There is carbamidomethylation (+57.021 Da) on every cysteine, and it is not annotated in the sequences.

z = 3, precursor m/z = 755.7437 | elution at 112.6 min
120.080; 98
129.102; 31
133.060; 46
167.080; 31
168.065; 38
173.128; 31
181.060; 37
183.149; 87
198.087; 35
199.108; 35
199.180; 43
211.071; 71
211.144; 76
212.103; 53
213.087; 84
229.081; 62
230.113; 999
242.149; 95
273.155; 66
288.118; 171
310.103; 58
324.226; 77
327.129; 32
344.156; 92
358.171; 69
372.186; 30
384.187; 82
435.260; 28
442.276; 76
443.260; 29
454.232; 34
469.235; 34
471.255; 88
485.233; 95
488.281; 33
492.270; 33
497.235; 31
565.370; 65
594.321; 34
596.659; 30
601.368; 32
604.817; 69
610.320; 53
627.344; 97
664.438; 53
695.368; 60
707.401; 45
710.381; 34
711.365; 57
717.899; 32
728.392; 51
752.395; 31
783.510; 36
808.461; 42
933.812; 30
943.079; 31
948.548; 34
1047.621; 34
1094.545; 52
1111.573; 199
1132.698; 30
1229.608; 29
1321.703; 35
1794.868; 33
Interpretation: ISGNVGVTPTGQPLILQVFNPN - probable, 90%
Modifications: none; Molecular formula: C102H165N27O31; Error: -3.2 ppm; Matched intensity: 65%; Backbone bonds with an ion: 9 of 21; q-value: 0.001; Observed mass: 2264.209 Da; Stretches of unproven order: I1-N4, G6-V7, P9-Q12, P13-L14, I15-F19
Peak annotations:
- y1, 133.060
- y2, 230.113
- y3, 344.156
- b4, 372.186
- b5, 471.255
- b7, 627.344
- b8, 728.392
- b12, 1111.573
- b14, 1321.703
- y2-H2O, 212.103
- y2-NH3, 213.087
- y3-NH3, 327.129
- b5-NH3, 454.232
- b7-NH3, 610.320
- b8-H2O, 710.381
- b8-NH3, 711.365
- b12-NH3, 1094.545
- a2, 173.128
- a5, 443.260
- internal PL-CO, 183.149
- internal TP, 199.108
- internal PL, 211.144
- internal LQ, 242.149
- internal PLI, 324.226
- internal SGNV, 358.171
- internal PTGQ, 384.187
- internal PLILQ, 565.370
- internal PTGQPL, 594.321
- internal PLILQV, 664.438
- immonium F, 120.080

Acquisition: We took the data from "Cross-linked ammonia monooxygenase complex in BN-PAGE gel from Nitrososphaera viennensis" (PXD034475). Species of origin: Nitrososphaera viennensis EN76. Conditions of this sample: strain: EN76; material: membrane protein complex (ammonia monooxygenase band); treatment: DSSO cross-linking; medium: freshwater medium with ammonium chloride and pyruvate, continuous culture; extract: DDM membrane extract, BN-PAGE band 7. The digestion used trypsin. Spectra were recorded on Q Exactive HF using HCD fragmentation.